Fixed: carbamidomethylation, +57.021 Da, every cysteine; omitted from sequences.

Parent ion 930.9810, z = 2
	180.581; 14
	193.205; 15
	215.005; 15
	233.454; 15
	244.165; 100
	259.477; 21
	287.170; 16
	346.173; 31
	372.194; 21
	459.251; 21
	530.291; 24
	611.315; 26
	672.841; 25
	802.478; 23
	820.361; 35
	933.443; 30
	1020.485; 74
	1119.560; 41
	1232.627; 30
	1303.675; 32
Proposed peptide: ISNTAAALVSLLDENDSK
Reliability: 0.90
Mods: none | Calculated monoisotopic mass: 1859.9476 Da | Intensity explained: 47% | Cleavages seen: 6 of 17 | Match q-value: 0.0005 | Source protein: Nucleoporin NUP60 (NUP60, P39705) | Position in protein: 269-286 | Taxon: Saccharomyces cerevisiae | Stretches of unproven order: I1-A6, L12-K18
Peak annotations: 287.17 -> a3, 611.32 -> b7-H2O, 820.36 -> y7, 933.44 -> y8, 1020.49 -> y9, 1119.56 -> y10, 1232.63 -> y11, 1303.68 -> y12

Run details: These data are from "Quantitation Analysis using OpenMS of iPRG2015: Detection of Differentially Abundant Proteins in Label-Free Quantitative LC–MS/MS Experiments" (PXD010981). This sample is of Saccharomyces cerevisiae origin. Conditions of this sample: strain: S288c (ATCC 204508); material: tryptic digest of whole cells with spiked-in protein digests; spike-in mixture: sample 1. The digestion used trypsin. Fragmentation by HCD; spectra measured on Q Exactive.